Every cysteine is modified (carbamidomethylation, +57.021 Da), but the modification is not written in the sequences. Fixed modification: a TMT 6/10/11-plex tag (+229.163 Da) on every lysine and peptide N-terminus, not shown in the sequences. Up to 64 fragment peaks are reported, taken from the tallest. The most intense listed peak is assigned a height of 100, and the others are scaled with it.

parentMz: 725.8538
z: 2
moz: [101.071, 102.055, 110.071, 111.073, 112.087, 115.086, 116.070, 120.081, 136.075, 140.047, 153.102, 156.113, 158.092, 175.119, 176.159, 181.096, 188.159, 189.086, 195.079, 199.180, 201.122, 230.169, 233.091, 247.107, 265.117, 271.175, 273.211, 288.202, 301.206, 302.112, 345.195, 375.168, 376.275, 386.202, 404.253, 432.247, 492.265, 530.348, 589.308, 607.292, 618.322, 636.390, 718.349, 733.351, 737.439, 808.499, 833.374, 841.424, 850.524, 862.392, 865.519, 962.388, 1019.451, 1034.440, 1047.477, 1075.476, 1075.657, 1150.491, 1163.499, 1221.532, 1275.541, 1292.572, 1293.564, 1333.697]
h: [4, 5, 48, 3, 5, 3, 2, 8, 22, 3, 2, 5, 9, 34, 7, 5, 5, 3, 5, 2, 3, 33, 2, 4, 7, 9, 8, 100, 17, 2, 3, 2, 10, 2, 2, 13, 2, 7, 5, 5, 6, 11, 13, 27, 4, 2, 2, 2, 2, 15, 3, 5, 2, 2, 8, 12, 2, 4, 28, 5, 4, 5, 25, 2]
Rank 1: AMWDEWDLR, 99%
Modifications: only the fixed ones; Molecular formula: C63[13C]4H96N15[15N]O18S; Monoisotopic mass: 1449.6914 Da; Share of listed intensity explained: 56%; Backbone bonds with an ion: 7 of 8; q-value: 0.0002; Protein match: EF-hand domain-containing protein (NEMVEDRAFT_v1g247152, A7SSK5); Residues: 57-65; Taxon: Nematostella vectensis; Neutral mass: 1449.693 Da; Stretches of unproven order: W6-D7
Matched peaks:
102.055,imm(E)
112.087,imm(R-NH3)
158.092,y1-NH3
175.119,y1
230.169,intact tag
271.175,y2-NH3
273.211,a1
288.202,y2
301.206,b1
302.112,internal WD
386.202,y3-NH3
404.253,a2
432.247,b2
589.308,y4
618.322,b3
718.349,y5
733.351,b4
833.374,y6
862.392,b5
1019.451,y7
1150.491,y8
1163.499,b7

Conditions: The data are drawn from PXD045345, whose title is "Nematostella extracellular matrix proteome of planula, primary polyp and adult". The sample analysed here came from Nematostella vectensis. The sample: material: decellularized mesoglea (extracellular matrix). Digestion: trypsin. The experiment used Q Exactive as its mass spectrometer.